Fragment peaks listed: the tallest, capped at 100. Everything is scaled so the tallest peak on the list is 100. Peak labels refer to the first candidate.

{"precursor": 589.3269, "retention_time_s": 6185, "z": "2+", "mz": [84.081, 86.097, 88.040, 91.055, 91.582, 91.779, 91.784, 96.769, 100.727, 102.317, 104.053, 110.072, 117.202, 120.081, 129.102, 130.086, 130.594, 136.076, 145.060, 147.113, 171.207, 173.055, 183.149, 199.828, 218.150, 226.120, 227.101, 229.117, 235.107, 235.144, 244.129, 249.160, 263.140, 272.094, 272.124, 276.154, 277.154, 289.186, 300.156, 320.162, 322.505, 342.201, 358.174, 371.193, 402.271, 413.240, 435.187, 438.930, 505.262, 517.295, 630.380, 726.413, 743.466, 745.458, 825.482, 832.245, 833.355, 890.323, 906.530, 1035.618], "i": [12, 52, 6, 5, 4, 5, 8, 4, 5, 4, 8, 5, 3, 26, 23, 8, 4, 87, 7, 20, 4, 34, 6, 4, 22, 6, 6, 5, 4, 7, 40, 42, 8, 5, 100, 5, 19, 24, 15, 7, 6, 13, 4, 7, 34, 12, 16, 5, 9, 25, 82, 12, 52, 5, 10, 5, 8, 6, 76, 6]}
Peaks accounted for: imm(K-NH3) = 84.081 | imm(L/I) = 86.097 | a1 = 88.040 | y1-H2O = 129.102 | y1-NH3 = 130.086 | imm(Y) = 136.076 | a2 = 145.060 | y1 = 147.113 | b2 = 173.055 | y2 = 218.150 | int. LD = 229.117 | int. VY-CO = 235.144 | a3 = 244.129 | int. YI-CO = 249.160 | int. VY = 263.140 | b3 = 272.124 | int. YI = 277.154 | y3 = 289.186 | int. DLA = 300.156 | int. GVY = 320.162 | int. ILD = 342.201 | int. DLAA = 371.193 | y4 = 402.271 | int. LDLA = 413.240 | b4 = 435.187 | int. YILD = 505.262 | y5 = 517.295 | y6 = 630.380 | y7 = 743.466 | y8 = 906.530
Best hit: DGVYILDLAAK (99%)
Modifications: none | Chemical formula: C54H88N12O17 | Theoretical neutral mass: 1176.6390 Da | Mass error: +0.2 ppm | Measured neutral mass: 1176.639 Da | Residues the ladder does not order: D1-G2

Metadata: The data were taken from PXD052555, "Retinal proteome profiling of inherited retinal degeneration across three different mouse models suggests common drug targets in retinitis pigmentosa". Material from Mus musculus was analysed. The peptides result from digestion with trypsin. Which instrument and fragmentation? Q Exactive and HCD.